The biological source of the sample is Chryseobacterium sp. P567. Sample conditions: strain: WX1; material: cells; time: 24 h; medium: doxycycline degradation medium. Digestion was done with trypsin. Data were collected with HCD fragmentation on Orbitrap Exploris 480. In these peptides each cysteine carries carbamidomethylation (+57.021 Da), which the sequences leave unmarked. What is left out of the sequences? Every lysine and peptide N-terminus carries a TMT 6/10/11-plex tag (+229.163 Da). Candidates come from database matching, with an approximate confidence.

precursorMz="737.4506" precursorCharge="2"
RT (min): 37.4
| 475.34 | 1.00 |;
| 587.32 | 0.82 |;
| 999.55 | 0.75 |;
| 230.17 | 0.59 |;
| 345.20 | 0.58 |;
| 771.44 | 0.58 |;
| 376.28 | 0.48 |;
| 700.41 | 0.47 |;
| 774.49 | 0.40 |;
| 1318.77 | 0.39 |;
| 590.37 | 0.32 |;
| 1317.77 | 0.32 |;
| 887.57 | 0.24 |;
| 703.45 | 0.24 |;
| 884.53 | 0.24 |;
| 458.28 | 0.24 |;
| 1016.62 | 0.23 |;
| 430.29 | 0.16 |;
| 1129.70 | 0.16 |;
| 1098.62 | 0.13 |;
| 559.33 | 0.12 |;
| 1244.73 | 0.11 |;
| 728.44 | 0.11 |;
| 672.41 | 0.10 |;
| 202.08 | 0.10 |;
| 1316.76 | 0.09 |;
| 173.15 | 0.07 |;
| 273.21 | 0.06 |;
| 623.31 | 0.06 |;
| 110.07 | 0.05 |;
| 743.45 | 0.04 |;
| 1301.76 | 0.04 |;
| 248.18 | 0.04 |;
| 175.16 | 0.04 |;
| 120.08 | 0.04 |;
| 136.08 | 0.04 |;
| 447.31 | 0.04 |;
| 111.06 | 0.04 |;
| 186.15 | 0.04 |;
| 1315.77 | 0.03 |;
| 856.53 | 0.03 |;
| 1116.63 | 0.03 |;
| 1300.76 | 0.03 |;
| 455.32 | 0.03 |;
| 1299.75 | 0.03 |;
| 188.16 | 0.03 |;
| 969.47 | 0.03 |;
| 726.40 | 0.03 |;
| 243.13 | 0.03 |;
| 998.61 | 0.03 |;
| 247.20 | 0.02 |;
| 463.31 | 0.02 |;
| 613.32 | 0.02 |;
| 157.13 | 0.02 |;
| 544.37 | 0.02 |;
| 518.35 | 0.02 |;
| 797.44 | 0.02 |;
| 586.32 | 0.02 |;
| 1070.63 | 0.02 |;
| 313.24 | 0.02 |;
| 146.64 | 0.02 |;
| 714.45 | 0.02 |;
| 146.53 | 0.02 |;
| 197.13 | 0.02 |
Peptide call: DIEIAIDVK, probability 99%
Mods: only the fixed ones | Formula: C61[13C]8H118N12[15N]2O20 | Theoretical neutral mass: 1472.8856 Da | Backbone bonds with an ion: 8 of 8 | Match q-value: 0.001 | Precursor neutral mass: 1472.887 Da | Order not fixed by the main ion series: none
Matched peaks:
ion	m/z
y1 +K	376.28
y2 +V	475.34
y3 +D	590.37
y4 +I	703.45
y5 +A	774.49
y6 +I	887.57
y7 +E	1016.62
y8 +I	1129.70
b1 +D	345.20
b2 +I	458.28
b3 +E	587.32
b4 +I	700.41
b5 +A	771.44
b6 +I	884.53
b7 +D	999.55
b8 +V	1098.62
y7-H2O	998.61
a2	430.29
a3	559.33
a4	672.41
a5	743.45
a6	856.53
a8	1070.63
parent-H2O++	728.44
IE internal	243.13
tag ion	230.17